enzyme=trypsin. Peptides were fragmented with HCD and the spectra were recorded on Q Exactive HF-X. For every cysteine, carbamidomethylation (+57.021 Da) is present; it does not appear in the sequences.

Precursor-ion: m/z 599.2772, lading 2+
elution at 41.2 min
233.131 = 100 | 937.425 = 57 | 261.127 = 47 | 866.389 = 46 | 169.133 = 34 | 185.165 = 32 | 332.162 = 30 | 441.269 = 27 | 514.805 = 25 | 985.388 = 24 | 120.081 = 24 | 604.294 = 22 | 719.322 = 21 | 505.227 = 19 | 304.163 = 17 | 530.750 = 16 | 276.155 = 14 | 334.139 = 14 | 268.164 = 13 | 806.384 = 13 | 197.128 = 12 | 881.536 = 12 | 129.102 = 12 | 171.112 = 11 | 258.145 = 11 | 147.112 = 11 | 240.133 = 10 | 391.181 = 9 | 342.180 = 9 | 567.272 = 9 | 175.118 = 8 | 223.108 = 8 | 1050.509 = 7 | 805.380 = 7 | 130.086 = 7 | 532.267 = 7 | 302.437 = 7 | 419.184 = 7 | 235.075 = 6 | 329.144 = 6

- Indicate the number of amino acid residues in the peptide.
  It has 10 residues.

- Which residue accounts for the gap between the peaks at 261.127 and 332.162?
  The observed gap, 71.035, agrees with the residue mass of alanine (A), 71.037.

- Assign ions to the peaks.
  - y1, 147.112
- y2, 276.155
- y3, 391.181
- y4, 505.227
- y5, 604.294
- y6, 719.322
- y7, 866.389
- y8, 937.425
- y9, 1050.509
- b2, 261.127
- b3, 332.162
- y1-H2O, 129.102
- y1-NH3, 130.086
- y2-H2O, 258.145
- b2-CH4SO, 197.128
- b3-CH4SO, 268.164
- a2, 233.131
- internal DVN, 329.144
- internal AFD, 334.139
- F immonium, 120.081

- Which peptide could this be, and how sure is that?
  M[Oxidation]LAFDVNDEK
Probability: 99%
Also possible: nothing close